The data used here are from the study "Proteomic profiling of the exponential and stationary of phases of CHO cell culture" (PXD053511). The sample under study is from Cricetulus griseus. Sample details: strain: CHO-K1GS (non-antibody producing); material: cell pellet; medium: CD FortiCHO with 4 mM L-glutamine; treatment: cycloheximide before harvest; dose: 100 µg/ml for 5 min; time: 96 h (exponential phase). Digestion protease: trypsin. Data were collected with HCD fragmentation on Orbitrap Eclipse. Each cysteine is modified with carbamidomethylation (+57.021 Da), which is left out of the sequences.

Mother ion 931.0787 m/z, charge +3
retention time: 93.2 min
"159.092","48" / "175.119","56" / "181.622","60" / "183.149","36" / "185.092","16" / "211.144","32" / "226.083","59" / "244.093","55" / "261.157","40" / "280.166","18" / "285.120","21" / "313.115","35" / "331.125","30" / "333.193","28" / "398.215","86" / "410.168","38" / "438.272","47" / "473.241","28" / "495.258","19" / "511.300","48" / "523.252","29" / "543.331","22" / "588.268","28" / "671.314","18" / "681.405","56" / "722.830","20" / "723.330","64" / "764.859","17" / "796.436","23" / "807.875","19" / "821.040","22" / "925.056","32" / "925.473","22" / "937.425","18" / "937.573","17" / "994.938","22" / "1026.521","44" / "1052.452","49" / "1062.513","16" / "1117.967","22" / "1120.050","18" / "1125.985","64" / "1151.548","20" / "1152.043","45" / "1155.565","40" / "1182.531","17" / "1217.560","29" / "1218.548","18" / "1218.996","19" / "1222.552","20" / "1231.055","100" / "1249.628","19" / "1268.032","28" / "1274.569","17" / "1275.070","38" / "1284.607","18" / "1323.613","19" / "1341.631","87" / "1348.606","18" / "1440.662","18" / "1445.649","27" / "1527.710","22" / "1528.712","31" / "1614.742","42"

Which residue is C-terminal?
Lysine, symbol K.

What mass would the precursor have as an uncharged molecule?
It comes to 2790.214 Da, via (m/z − 1.00728) × 3.

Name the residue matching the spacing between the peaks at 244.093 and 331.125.
The peaks are 87.032 apart, matching serine (S) with residue mass 87.032.

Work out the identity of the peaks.
y2+ = 261.157 | y3+ = 398.215 | y4+ = 511.300 | y6+ = 681.405 | y7+ = 796.436 | y8+ = 925.473 | y9+ = 1026.521 | y10+ = 1155.565 | y11+ = 1284.607 | y12+ = 1341.631 | y12++ = 671.314 | y13+ = 1527.710 | y14+ = 1614.742 | y14++ = 807.875 | y16++ = 937.425 | y17++ = 994.938 | y18++ = 1052.452 | y19++ = 1125.985 | y20++ = 1182.531 | y21++ = 1231.055 | y21+++ = 821.040 | y22++ = 1274.569 | b2+ = 244.093 | b3+ = 331.125 | y12-H2O+ = 1323.613 | y21-NH3++ = 1222.552 | b2-H2O+ = 226.083 | b3-H2O+ = 313.115 | b4-H2O+ = 410.168 | b5-H2O+ = 523.252 | int. PL-CO = 183.149 | int. SP = 185.092 | int. PL = 211.144 | int. PLFD = 473.241 | int. PLFDD = 588.268 | immonium W = 159.092 | y22++ isotope = 1275.070 | y13+ isotope = 1528.712

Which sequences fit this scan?
ENSPLFDDMQSWGEETEDGIIHNK, near certain